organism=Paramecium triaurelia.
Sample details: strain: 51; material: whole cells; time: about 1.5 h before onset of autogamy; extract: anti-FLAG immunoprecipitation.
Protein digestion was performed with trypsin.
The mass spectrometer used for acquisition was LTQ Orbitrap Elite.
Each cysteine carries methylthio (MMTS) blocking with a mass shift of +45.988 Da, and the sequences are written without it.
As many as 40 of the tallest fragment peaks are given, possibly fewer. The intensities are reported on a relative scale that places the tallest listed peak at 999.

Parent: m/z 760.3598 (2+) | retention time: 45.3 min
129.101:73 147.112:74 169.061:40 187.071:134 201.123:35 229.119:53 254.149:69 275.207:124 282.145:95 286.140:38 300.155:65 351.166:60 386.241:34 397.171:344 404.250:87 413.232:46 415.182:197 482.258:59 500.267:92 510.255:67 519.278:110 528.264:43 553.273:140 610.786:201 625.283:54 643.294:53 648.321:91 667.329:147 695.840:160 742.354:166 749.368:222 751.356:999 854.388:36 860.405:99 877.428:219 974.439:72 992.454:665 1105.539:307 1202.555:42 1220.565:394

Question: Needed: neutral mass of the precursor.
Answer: The value is 1518.705 Da, the product of (m/z − 1.00728) and 2.

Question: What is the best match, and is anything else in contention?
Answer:
  EGLDLDQTEDEKK [99%]

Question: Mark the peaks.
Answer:
y1-H2O 129.101
y1 147.112
b2-H2O 169.061
b2 187.071
internal-LD-CO 201.123
internal-LD 229.119
y2 275.207
b3-H2O 282.145
internal-GLD 286.140
b3 300.155
y3-H2O 386.241
b4-H2O 397.171
y3 404.250
b4 415.182
b5-H2O 510.255
y4 519.278
b5 528.264
y9^2 553.273
y10^2 610.786
b6-H2O 625.283
b6 643.294
y5 648.321
y11^2 667.329
y12^2 695.840
y6 749.368
precursor-H2O^2 751.356
b8-H2O 854.388
y7-NH3 860.405
y7 877.428
y8-H2O 974.439
y8 992.454
y9 1105.539
y10-H2O 1202.555
y10 1220.565

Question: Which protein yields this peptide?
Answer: Histidine kinase/HSP90-like ATPase domain-containing protein (POCTA_138.1.T0600092, A0A8S1VQE0, Paramecium octaurelia), residues 523 to 535 (not unique: other genes encoding it, 6).

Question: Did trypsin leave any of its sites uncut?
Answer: 1 missed, following K12.

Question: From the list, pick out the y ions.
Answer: y1, y2, y3, y4, y5, y6, y7, y8, y9, y10, y11 and y12.